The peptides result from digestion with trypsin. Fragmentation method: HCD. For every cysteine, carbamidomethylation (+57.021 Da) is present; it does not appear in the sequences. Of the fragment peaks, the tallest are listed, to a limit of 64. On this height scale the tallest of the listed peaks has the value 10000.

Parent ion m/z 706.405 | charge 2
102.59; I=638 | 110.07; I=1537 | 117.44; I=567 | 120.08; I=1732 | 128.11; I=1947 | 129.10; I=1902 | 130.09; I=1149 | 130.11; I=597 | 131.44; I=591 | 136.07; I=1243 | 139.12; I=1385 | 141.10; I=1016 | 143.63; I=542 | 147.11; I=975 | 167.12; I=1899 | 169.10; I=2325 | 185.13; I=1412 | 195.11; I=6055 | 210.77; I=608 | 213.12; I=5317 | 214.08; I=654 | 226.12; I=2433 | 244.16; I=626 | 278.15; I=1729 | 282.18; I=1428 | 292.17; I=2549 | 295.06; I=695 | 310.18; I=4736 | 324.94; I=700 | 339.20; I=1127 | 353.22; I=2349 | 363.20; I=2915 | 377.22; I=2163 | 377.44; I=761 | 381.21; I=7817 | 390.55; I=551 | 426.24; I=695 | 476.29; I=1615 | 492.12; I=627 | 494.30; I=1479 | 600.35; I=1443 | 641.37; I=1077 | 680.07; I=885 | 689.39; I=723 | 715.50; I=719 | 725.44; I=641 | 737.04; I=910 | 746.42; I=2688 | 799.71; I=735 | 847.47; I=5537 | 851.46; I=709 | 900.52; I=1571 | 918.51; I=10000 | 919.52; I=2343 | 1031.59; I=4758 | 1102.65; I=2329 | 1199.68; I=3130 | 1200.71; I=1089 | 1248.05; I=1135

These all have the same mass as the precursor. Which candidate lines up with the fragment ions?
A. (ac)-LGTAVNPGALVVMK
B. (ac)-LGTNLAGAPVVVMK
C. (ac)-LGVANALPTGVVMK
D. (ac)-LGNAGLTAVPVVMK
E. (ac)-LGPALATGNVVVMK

E, i.e. (ac)-LGPALATGNVVVMK. Ion matches (b and y): 7 for A, 7 for B, 7 for C, 7 for D and 14 for E.

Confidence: high
Explained peaks:
128.11 → a1
129.10 → y1-18
130.09 → y1-17
141.10 → int PA-28
147.11 → y1
169.10 → int PA
185.13 → a2
195.11 → b2-18
213.12 → b2
226.12 → int GPA
278.15 → y2
282.18 → a3
292.17 → b3-18
310.18 → b3
339.20 → int GPAL
353.22 → a4
363.20 → b4-18
377.22 → y3
381.21 → b4
476.29 → y4
494.30 → b5
600.35 → y12^2
746.42 → y7
847.47 → y8
918.51 → y9
1031.59 → y10
1199.68 → y12